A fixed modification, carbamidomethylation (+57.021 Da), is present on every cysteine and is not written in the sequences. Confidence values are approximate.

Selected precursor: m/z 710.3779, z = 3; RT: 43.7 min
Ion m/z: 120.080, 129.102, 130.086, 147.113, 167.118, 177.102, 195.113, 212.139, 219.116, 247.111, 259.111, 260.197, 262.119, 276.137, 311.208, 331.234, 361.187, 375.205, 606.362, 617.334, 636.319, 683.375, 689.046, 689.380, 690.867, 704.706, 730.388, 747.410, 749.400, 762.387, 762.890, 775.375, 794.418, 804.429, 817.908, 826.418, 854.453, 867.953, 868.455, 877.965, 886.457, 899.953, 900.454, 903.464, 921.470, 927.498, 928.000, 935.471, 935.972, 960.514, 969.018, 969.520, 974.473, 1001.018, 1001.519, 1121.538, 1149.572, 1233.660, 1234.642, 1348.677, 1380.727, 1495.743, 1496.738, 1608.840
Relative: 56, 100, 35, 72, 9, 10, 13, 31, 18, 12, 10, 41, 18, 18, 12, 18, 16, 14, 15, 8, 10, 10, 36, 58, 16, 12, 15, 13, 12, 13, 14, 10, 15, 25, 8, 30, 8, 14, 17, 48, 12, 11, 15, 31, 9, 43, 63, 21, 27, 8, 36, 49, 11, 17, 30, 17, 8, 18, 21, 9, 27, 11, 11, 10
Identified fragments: y1-H2O = 129.102, y1 = 147.113, y16^2+i = 928.000, precursor-CH4SO^3+i = 689.380, immonium F = 120.080, y17-CH4SO^2+i = 969.520, y15^2 = 877.965, y16^2 = 927.498, y2 = 260.197, precursor-CH4SO^3 = 689.046, y17-CH4SO^2 = 969.018, y1-NH3 = 130.086, b2-CH4SO = 212.139, b14^2 = 826.418, y17^2+i = 1001.519, b16^2+i = 935.972, y12 = 1380.727, y14^2 = 804.429, b16^2 = 935.471, b2 = 276.137, y11 = 1233.660, internal-M[Oxidation]V-CO = 219.116, y3 = 331.234, internal-FN = 262.119, b10-H2O = 1121.538, y17^2 = 1001.018, internal-VFN = 361.187, y12^2 = 690.867, b15^2+i = 900.454, y5 = 606.362, b3 = 375.205, b13^2+i = 762.890, y13^2 = 747.410, b13^2 = 762.387, precursor-NH3^3 = 704.706, b3-CH4SO = 311.208, b6 = 749.400, internal-M[Oxidation]V = 247.111, b15^2 = 899.953, b2-NH3 = 259.111, b5 = 636.319, y11^2 = 617.334, b14-NH3^2 = 817.908
Peptide matches:
1) KM[Oxidation]VFNIFGADRIDQFAIK: very strong, 99%
Chemical formula: C98H153N25O26S
Precursor error: -1.0 ppm
Cleavages seen: 12 of 17
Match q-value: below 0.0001
Measured neutral mass: 2128.112 Da
Stretches of unproven order: G8-D13

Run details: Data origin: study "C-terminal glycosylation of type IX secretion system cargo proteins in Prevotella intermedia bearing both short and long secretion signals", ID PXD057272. Organism(s): Prevotella intermedia ATCC 25611 = DSM 20706. Conditions of this sample: strain: ATCC 25611; medium: brain-heart infusion and tryptic soy broth with hemin, vitamin K and cysteine; time: 24 h growth. Cleavage enzyme: trypsin. The peptides were measured on Orbitrap Fusion Lumos.